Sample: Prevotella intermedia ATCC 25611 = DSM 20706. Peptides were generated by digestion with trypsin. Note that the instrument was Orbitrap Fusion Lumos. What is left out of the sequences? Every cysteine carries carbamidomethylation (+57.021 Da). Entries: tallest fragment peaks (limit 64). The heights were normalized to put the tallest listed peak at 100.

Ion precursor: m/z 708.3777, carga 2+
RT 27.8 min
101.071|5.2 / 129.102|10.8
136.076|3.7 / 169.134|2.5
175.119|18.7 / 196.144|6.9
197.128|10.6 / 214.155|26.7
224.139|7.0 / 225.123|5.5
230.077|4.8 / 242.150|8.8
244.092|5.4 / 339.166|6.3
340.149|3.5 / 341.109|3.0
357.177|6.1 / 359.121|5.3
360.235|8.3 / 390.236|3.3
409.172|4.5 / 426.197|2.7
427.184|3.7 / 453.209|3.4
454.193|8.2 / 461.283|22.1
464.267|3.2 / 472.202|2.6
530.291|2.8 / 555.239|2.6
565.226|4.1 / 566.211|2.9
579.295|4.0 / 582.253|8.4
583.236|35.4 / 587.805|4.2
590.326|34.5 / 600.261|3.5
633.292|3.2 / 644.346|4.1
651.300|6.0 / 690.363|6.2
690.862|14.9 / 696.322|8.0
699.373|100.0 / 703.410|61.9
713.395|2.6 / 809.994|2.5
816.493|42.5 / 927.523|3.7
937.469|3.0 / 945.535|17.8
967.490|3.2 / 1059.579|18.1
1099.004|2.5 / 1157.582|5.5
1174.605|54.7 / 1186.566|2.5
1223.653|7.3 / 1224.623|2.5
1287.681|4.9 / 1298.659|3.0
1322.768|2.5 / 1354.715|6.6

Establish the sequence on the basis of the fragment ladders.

Precursor m/z 708.3777, charge 2+, neutral mass 1414.741 Da.

From the C-terminus, the y series, with water plus one proton (19.018) as its origin:
y1 175.119: +156.101 = R
y3 360.235: +185.116 = a gap that could be G + K
y4 461.283: +101.048 = T
y5 590.326: +129.043 = E
y6 703.410: +113.084 = L/I
y7 816.493: +113.083 = L/I
y8 945.535: +129.042 = E
y9 1059.579: +114.044 = N
y10 1174.605: +115.026 = D
y11 1287.681: +113.076 = L/I
From: last y ion; to: whole peptide (MH+); difference: 128.07 = Q

Reading the b ions from the N-terminus, with a proton (1.007) as the start:
b2 242.150: +241.143 = a gap that could be L/I + Q
b3 357.177: +115.027 = D
b5 600.261: +243.084 = a gap that could be D + Q, or E + N, or G + W

Partial sequence: QLDNELLET(185.116 Da)R. L = Leu or Ile.

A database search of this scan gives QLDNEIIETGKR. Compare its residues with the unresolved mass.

Gap 185.116 -> GK (185.116)
Peptide mass: 1414.742 Da (calculated).

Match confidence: 0.99
Explained peaks: y1 = 175.119; y3 = 360.235; y4 = 461.283; y5 = 590.326; y6 = 703.410; y7 = 816.493; y8 = 945.535; y9 = 1059.579; y9++ = 530.291; y10 = 1174.605; y10++ = 587.805; y11 = 1287.681; y11++ = 644.346; b2 = 242.150; b3 = 357.177; b5 = 600.261; y8-H2O = 927.523; y8-H2O++ = 464.267; y10-NH3 = 1157.582; y10-NH3++ = 579.295; b2-H2O = 224.139; b2-NH3 = 225.123; b3-H2O = 339.166; b3-NH3 = 340.149; b4-H2O = 453.209; b4-NH3 = 454.193; b5-H2O = 582.253; b5-NH3 = 583.236; b6-NH3 = 696.322; b8-H2O = 937.469; a1 = 101.071; a2 = 214.155; p-H2O++ = 699.373; int. DN = 230.077; int. NE = 244.092; int. DNE-H2O = 341.109; int. DNE = 359.121; int. LDNE = 472.202